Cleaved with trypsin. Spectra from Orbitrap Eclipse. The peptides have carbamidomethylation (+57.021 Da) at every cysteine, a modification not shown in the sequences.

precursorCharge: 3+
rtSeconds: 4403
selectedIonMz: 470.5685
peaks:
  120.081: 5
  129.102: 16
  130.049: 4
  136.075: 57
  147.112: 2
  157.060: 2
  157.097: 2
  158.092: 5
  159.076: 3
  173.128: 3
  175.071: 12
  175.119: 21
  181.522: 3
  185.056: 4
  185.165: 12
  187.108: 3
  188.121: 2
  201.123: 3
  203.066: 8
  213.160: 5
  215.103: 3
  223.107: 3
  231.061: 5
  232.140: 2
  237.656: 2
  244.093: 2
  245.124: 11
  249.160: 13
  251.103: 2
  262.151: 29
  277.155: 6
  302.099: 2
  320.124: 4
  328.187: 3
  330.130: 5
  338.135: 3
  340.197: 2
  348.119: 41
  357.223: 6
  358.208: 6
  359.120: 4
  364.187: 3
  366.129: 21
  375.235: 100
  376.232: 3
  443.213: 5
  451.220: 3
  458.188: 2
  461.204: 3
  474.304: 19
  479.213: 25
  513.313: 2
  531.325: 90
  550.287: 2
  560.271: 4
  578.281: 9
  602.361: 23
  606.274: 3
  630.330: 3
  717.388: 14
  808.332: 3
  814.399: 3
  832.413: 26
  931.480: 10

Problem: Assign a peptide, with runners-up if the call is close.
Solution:
#1 DSYLVDDAGVLSR | near certain, 99%

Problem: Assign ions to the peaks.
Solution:
175.119: y1
262.151: y2
375.235: y3
188.121: y3++
474.304: y4
237.656: y4++
531.325: y5
602.361: y6
717.388: y7
832.413: y8
931.480: y9
203.066: b2
366.129: b3
479.213: b4
578.281: b5
808.332: b7
158.092: y1-NH3
245.124: y2-NH3
357.223: y3-H2O
358.208: y3-NH3
513.313: y5-H2O
814.399: y8-H2O
185.056: b2-H2O
348.119: b3-H2O
461.204: b4-H2O
560.271: b5-H2O
175.071: a2
338.135: a3
451.220: a4
550.287: a5
129.102: internal-GV-CO
157.097: internal-GV
173.128: internal-LS-CO
185.165: internal-LV-CO
187.108: internal-VD-CO
201.123: internal-LS
213.160: internal-LV
215.103: internal-VD
223.107: internal-SY-CO
231.061: internal-DD
244.093: internal-DAG
249.160: internal-YL-CO
251.103: internal-SY
277.155: internal-YL
302.099: internal-DDA
328.187: internal-LVD
330.130: internal-VDD
359.120: internal-DDAG
364.187: internal-SYL
443.213: internal-LVDD
136.075: imm Y

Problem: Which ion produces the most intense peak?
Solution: m/z 375.235 = y3; the last 3 residues (LSR), charge 1+.

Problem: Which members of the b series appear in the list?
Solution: b2, b3, b4, b5 and b7.